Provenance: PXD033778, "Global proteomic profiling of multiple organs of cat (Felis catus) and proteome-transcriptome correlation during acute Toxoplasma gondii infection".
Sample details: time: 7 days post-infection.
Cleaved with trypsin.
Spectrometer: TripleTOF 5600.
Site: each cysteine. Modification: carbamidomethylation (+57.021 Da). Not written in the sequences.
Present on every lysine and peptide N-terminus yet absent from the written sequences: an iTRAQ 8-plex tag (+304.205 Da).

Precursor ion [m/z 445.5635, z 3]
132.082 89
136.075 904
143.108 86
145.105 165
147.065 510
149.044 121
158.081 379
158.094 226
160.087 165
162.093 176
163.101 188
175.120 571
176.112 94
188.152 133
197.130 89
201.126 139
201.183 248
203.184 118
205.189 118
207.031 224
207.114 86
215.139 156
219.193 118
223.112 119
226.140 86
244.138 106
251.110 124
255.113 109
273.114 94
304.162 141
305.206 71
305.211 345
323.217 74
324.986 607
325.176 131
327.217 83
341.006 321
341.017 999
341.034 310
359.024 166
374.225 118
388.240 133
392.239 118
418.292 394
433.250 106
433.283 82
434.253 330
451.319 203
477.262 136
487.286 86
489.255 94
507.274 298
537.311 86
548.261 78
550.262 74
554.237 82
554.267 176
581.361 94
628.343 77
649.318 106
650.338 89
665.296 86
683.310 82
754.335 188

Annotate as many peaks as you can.
y1 (175.120), y2 (304.162), y4 (554.267), y5 (683.310), y6 (754.335), b1 (418.292), b2 (581.361), y1-17 (158.094), y5-18 (665.296), imm. Y (136.075)

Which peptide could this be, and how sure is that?
LYAESYER
Chance of being right: 99%

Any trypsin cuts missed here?
None present.

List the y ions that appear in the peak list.
y1, y2, y4, y5 and y6.

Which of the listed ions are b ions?
b1 and b2.